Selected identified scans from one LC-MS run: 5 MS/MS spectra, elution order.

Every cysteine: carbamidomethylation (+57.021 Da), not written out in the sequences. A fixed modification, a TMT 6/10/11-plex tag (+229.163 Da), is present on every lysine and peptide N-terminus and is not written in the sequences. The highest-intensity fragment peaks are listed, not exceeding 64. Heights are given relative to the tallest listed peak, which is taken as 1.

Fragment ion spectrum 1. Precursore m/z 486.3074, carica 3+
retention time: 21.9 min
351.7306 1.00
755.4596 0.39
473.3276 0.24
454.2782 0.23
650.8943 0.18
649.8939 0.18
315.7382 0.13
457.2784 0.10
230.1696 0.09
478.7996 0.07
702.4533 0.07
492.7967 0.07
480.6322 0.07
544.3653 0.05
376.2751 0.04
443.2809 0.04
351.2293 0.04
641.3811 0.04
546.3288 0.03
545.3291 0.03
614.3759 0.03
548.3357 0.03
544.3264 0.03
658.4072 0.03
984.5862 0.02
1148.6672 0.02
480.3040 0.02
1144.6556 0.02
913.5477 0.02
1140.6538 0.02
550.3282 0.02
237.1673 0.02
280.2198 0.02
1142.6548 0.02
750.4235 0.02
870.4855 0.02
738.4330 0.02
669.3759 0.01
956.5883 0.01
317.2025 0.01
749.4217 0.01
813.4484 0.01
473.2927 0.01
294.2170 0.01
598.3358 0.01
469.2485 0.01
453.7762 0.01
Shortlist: {"KDPNAPK": "99%"}
Modified residues: only the fixed ones; Monoisotopic mass: 1455.9018 Da; Intensity explained: 65%; Cleavages seen: 6 of 6; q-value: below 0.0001; Precursor neutral mass: 1455.900 Da
Assignments:
351.7306 1.00 (b2 2+)
755.4596 0.39 (y5)
473.3276 0.24 (y2)
454.2782 0.23 (n/a)
650.8943 0.18 (n/a)
649.8939 0.18 (n/a)
315.7382 0.13 (n/a)
457.2784 0.10 (b4 2+)
230.1696 0.09 (intact tag)
478.7996 0.07 (n/a)
702.4533 0.07 (b2)
492.7967 0.07 (b5 2+)
480.6322 0.07 (parent-NH3 3+)
544.3653 0.05 (y3)
376.2751 0.04 (y1)
443.2809 0.04 (n/a)
351.2293 0.04 (n/a)
641.3811 0.04 (y4-NH3)
546.3288 0.03 (n/a)
545.3291 0.03 (n/a)
614.3759 0.03 (n/a)
548.3357 0.03 (n/a)
544.3264 0.03 (n/a)
658.4072 0.03 (y4)
984.5862 0.02 (b5)
1148.6672 0.02 (n/a)
480.3040 0.02 (parent-H2O 3+)
1144.6556 0.02 (n/a)
913.5477 0.02 (b4)
1140.6538 0.02 (n/a)
550.3282 0.02 (n/a)
237.1673 0.02 (y2 2+)
280.2198 0.02 (n/a)
1142.6548 0.02 (n/a)
750.4235 0.02 (n/a)
870.4855 0.02 (y6)
738.4330 0.02 (y5-NH3)
669.3759 0.01 (n/a)
956.5883 0.01 (a5)
317.2025 0.01 (n/a)
749.4217 0.01 (n/a)
813.4484 0.01 (n/a)
473.2927 0.01 (n/a)
294.2170 0.01 (b1 2+)
598.3358 0.01 (n/a)
469.2485 0.01 (n/a)
453.7762 0.01 (n/a)

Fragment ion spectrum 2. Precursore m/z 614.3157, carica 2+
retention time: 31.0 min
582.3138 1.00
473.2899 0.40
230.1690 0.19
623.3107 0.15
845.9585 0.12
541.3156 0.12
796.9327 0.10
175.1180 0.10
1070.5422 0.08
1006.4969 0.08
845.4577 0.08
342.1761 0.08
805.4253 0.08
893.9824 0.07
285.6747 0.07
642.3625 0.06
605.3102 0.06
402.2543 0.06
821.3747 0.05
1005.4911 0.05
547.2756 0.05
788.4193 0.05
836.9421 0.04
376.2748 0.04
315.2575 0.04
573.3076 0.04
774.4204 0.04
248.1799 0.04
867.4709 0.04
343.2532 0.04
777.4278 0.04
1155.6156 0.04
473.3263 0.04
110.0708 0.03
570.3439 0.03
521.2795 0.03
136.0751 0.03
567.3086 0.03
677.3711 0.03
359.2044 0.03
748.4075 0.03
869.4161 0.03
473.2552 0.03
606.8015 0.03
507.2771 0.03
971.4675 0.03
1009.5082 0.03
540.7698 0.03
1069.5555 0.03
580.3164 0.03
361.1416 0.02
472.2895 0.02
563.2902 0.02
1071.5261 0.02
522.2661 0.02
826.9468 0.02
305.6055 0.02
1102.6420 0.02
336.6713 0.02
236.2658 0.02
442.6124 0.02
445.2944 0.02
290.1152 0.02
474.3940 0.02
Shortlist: {"LM(+15.99)DTYPSR": "90%"}
Modified residues: oxidation on M2; Monoisotopic mass: 1226.6168 Da; Intensity explained: 48%; Cleavages seen: 5 of 7; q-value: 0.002; Precursor neutral mass: 1226.617 Da
Assignments:
582.3138 1.00 (parent-CH4SO 2+)
473.2899 0.40 (n/a)
230.1690 0.19 (intact tag)
623.3107 0.15 (y5)
845.9585 0.12 (n/a)
541.3156 0.12 (b3-CH4SO)
796.9327 0.10 (n/a)
175.1180 0.10 (y1)
1070.5422 0.08 (n/a)
1006.4969 0.08 (n/a)
845.4577 0.08 (n/a)
342.1761 0.08 (y3-NH3)
805.4253 0.08 (b5-CH4SO)
893.9824 0.07 (n/a)
285.6747 0.07 (n/a)
642.3625 0.06 (b4-CH4SO)
605.3102 0.06 (b3)
402.2543 0.06 (n/a)
821.3747 0.05 (y7-CH4SO)
1005.4911 0.05 (n/a)
547.2756 0.05 (n/a)
788.4193 0.05 (n/a)
836.9421 0.04 (n/a)
376.2748 0.04 (n/a)
315.2575 0.04 (a1)
573.3076 0.04 (n/a)
774.4204 0.04 (n/a)
248.1799 0.04 (n/a)
867.4709 0.04 (n/a)
343.2532 0.04 (b1)
777.4278 0.04 (n/a)
1155.6156 0.04 (n/a)
473.3263 0.04 (n/a)
110.0708 0.03 (n/a)
570.3439 0.03 (n/a)
521.2795 0.03 (n/a)
136.0751 0.03 (imm Y)
567.3086 0.03 (n/a)
677.3711 0.03 (n/a)
359.2044 0.03 (y3)
748.4075 0.03 (n/a)
869.4161 0.03 (b5)
473.2552 0.03 (n/a)
606.8015 0.03 (n/a)
507.2771 0.03 (n/a)
971.4675 0.03 (n/a)
1009.5082 0.03 (n/a)
540.7698 0.03 (n/a)
1069.5555 0.03 (n/a)
580.3164 0.03 (n/a)
361.1416 0.02 (n/a)
472.2895 0.02 (n/a)
563.2902 0.02 (n/a)
1071.5261 0.02 (n/a)
522.2661 0.02 (y4)
826.9468 0.02 (n/a)
305.6055 0.02 (n/a)
1102.6420 0.02 (n/a)
336.6713 0.02 (n/a)
236.2658 0.02 (n/a)
442.6124 0.02 (n/a)
445.2944 0.02 (n/a)
290.1152 0.02 (n/a)
474.3940 0.02 (n/a)

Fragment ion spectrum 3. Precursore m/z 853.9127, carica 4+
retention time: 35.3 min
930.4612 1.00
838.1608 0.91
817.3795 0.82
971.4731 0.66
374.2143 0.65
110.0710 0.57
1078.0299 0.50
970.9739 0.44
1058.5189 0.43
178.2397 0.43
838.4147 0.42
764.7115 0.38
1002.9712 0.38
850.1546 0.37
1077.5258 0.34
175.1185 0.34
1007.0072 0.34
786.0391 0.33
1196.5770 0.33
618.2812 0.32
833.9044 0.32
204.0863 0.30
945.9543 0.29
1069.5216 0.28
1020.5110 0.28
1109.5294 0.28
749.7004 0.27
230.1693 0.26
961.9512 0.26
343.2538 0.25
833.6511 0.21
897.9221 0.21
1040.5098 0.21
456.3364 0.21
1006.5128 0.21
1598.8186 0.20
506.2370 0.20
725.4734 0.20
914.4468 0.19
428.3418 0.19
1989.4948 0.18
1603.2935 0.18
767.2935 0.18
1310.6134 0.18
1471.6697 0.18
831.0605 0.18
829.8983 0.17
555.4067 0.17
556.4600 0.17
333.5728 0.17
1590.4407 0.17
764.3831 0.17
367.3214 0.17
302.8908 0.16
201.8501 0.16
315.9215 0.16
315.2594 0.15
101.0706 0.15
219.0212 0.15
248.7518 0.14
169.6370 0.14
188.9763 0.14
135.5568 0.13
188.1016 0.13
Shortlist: {"LLVSM(+15.99)CQGNRDENQNVNHQLAQEDAQR": "90%"}
Modified residues: oxidation on M5; Monoisotopic mass: 3411.6211 Da; Intensity explained: 37%; Cleavages seen: 12 of 26; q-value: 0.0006; Precursor neutral mass: 3411.622 Da
Assignments:
930.4612 1.00 (y8)
838.1608 0.91 (n/a)
817.3795 0.82 (y7)
971.4731 0.66 (n/a)
374.2143 0.65 (y3)
110.0710 0.57 (imm H)
1078.0299 0.50 (n/a)
970.9739 0.44 (n/a)
1058.5189 0.43 (y9)
178.2397 0.43 (n/a)
838.4147 0.42 (n/a)
764.7115 0.38 (n/a)
1002.9712 0.38 (b15 2+)
850.1546 0.37 (n/a)
1077.5258 0.34 (n/a)
175.1185 0.34 (y1)
1007.0072 0.34 (n/a)
786.0391 0.33 (n/a)
1196.5770 0.33 (n/a)
618.2812 0.32 (y5)
833.9044 0.32 (n/a)
204.0863 0.30 (n/a)
945.9543 0.29 (b14 2+)
1069.5216 0.28 (n/a)
1020.5110 0.28 (n/a)
1109.5294 0.28 (b17 2+)
749.7004 0.27 (n/a)
230.1693 0.26 (intact tag)
961.9512 0.26 (n/a)
343.2538 0.25 (b1)
833.6511 0.21 (n/a)
897.9221 0.21 (n/a)
1040.5098 0.21 (y9-H2O)
456.3364 0.21 (b2)
1006.5128 0.21 (n/a)
1598.8186 0.20 (n/a)
506.2370 0.20 (n/a)
725.4734 0.20 (b5-CH4SO)
914.4468 0.19 (n/a)
428.3418 0.19 (a2)
1989.4948 0.18 (n/a)
1603.2935 0.18 (n/a)
767.2935 0.18 (n/a)
1310.6134 0.18 (n/a)
1471.6697 0.18 (n/a)
831.0605 0.18 (n/a)
829.8983 0.17 (n/a)
555.4067 0.17 (b3)
556.4600 0.17 (n/a)
333.5728 0.17 (n/a)
1590.4407 0.17 (n/a)
764.3831 0.17 (n/a)
367.3214 0.17 (n/a)
302.8908 0.16 (n/a)
201.8501 0.16 (n/a)
315.9215 0.16 (n/a)
315.2594 0.15 (a1)
101.0706 0.15 (imm Q)
219.0212 0.15 (n/a)
248.7518 0.14 (n/a)
169.6370 0.14 (n/a)
188.9763 0.14 (n/a)
135.5568 0.13 (n/a)
188.1016 0.13 (n/a)

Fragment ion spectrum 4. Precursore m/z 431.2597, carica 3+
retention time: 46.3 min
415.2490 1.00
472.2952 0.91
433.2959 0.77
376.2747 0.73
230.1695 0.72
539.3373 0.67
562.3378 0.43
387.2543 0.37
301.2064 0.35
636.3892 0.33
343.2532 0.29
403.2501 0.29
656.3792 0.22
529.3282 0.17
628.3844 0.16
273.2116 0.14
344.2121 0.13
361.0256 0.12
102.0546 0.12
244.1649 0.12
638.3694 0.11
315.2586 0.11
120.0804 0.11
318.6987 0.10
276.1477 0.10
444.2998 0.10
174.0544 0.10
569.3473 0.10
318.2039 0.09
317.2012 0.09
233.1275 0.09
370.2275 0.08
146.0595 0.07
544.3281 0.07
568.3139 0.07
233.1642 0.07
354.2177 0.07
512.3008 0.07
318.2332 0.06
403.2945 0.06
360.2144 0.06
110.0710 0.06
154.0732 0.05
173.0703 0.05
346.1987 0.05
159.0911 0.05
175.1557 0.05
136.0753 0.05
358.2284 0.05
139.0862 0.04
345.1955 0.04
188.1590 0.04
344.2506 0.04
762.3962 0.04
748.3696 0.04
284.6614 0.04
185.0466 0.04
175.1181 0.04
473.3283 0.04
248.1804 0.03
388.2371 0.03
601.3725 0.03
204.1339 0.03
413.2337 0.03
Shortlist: {"IEPSPYK": "99%"}
Modified residues: only the fixed ones; Monoisotopic mass: 1290.7589 Da; Intensity explained: 44%; Cleavages seen: 6 of 6; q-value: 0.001; Precursor neutral mass: 1290.757 Da
Assignments:
415.2490 1.00 (n/a)
472.2952 0.91 (b2)
433.2959 0.77 (n/a)
376.2747 0.73 (y1)
230.1695 0.72 (intact tag)
539.3373 0.67 (y2)
562.3378 0.43 (n/a)
387.2543 0.37 (n/a)
301.2064 0.35 (n/a)
636.3892 0.33 (y3)
343.2532 0.29 (b1)
403.2501 0.29 (n/a)
656.3792 0.22 (b4)
529.3282 0.17 (n/a)
628.3844 0.16 (a4)
273.2116 0.14 (n/a)
344.2121 0.13 (n/a)
361.0256 0.12 (n/a)
102.0546 0.12 (imm E)
244.1649 0.12 (n/a)
638.3694 0.11 (b4-H2O)
315.2586 0.11 (a1)
120.0804 0.11 (n/a)
318.6987 0.10 (y3 2+)
276.1477 0.10 (n/a)
444.2998 0.10 (a2)
174.0544 0.10 (n/a)
569.3473 0.10 (b3)
318.2039 0.09 (n/a)
317.2012 0.09 (n/a)
233.1275 0.09 (n/a)
370.2275 0.08 (n/a)
146.0595 0.07 (n/a)
544.3281 0.07 (n/a)
568.3139 0.07 (n/a)
233.1642 0.07 (n/a)
354.2177 0.07 (n/a)
512.3008 0.07 (n/a)
318.2332 0.06 (n/a)
403.2945 0.06 (n/a)
360.2144 0.06 (n/a)
110.0710 0.06 (n/a)
154.0732 0.05 (n/a)
173.0703 0.05 (n/a)
346.1987 0.05 (n/a)
159.0911 0.05 (n/a)
175.1557 0.05 (n/a)
136.0753 0.05 (imm Y)
358.2284 0.05 (n/a)
139.0862 0.04 (n/a)
345.1955 0.04 (n/a)
188.1590 0.04 (n/a)
344.2506 0.04 (n/a)
762.3962 0.04 (n/a)
748.3696 0.04 (n/a)
284.6614 0.04 (n/a)
185.0466 0.04 (n/a)
175.1181 0.04 (n/a)
473.3283 0.04 (n/a)
248.1804 0.03 (n/a)
388.2371 0.03 (n/a)
601.3725 0.03 (n/a)
204.1339 0.03 (n/a)
413.2337 0.03 (n/a)

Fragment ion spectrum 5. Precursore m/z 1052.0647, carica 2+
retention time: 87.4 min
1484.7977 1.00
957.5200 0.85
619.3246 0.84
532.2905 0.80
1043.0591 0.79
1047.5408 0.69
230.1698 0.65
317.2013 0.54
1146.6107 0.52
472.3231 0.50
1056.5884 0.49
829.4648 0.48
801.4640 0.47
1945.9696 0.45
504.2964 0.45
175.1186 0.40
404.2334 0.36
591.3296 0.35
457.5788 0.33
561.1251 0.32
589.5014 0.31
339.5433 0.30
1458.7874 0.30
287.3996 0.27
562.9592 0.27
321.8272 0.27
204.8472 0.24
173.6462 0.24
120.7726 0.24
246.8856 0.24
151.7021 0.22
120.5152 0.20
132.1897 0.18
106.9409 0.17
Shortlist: {"SSQSPLQVSSTGNELAIR": "99%"}
Modified residues: only the fixed ones; Monoisotopic mass: 2102.1171 Da; Intensity explained: 69%; Cleavages seen: 9 of 17; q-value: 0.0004; Precursor neutral mass: 2102.115 Da
Assignments:
1484.7977 1.00 (y14)
957.5200 0.85 (b7)
619.3246 0.84 (b4)
532.2905 0.80 (b3)
1043.0591 0.79 (parent-H2O 2+)
1047.5408 0.69 (y10)
230.1698 0.65 (intact tag)
317.2013 0.54 (b1)
1146.6107 0.52 (y11)
472.3231 0.50 (y4)
1056.5884 0.49 (b8)
829.4648 0.48 (b6)
801.4640 0.47 (a6)
1945.9696 0.45 (n/a)
504.2964 0.45 (a3)
175.1186 0.40 (y1)
404.2334 0.36 (b2)
591.3296 0.35 (a4)
457.5788 0.33 (n/a)
561.1251 0.32 (n/a)
589.5014 0.31 (n/a)
339.5433 0.30 (n/a)
1458.7874 0.30 (n/a)
287.3996 0.27 (n/a)
562.9592 0.27 (n/a)
321.8272 0.27 (n/a)
204.8472 0.24 (n/a)
173.6462 0.24 (n/a)
120.7726 0.24 (n/a)
246.8856 0.24 (n/a)
151.7021 0.22 (n/a)
120.5152 0.20 (n/a)
132.1897 0.18 (n/a)
106.9409 0.17 (n/a)

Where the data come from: Organism(s): Felis catus. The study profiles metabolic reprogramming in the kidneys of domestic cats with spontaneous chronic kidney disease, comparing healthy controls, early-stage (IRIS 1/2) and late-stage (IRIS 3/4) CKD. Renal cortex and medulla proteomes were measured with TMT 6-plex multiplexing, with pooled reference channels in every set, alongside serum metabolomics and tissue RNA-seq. Recorded for this sample: material: kidney cortex. Digest: trypsin. The peptides were measured on Orbitrap Fusion Lumos.